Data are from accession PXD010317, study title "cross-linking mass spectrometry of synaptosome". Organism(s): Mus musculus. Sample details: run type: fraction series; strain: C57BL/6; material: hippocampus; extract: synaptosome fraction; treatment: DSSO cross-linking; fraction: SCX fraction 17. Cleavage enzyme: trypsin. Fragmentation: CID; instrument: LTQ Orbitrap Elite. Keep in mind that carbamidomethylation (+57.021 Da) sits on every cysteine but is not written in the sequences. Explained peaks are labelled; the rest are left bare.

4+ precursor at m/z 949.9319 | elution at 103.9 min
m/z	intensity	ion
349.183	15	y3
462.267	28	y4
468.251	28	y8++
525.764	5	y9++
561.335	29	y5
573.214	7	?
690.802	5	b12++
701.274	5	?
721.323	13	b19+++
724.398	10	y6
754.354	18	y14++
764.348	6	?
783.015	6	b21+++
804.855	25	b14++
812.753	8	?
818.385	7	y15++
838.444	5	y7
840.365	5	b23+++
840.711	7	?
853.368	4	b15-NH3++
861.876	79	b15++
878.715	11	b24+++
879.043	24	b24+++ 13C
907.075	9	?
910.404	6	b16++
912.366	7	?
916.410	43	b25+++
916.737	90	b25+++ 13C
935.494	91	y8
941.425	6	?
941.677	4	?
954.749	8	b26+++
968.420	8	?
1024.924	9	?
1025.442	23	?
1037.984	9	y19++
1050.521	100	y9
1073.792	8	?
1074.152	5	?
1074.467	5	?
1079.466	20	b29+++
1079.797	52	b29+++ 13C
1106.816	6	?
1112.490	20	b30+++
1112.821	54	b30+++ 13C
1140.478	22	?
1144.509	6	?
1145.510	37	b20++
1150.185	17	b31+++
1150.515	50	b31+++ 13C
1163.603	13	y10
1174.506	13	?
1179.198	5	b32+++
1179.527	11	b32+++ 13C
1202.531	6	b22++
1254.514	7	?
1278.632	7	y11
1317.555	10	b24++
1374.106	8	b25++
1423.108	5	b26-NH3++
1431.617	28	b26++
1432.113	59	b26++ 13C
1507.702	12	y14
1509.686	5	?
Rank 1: HGGYQPSDEHK[Carbamyl]TDLNPDNLQGGDDLDPNYVLSSR (75%); or [Carbamyl]-HGGYQPSDEHKTDLNPDNLQGGDDLDPNYVLSSR (5%)
Source protein: Creatine kinase B-type (Ckb, Q04447); Protein positions: 97-130; Neutral mass: 3795.698 Da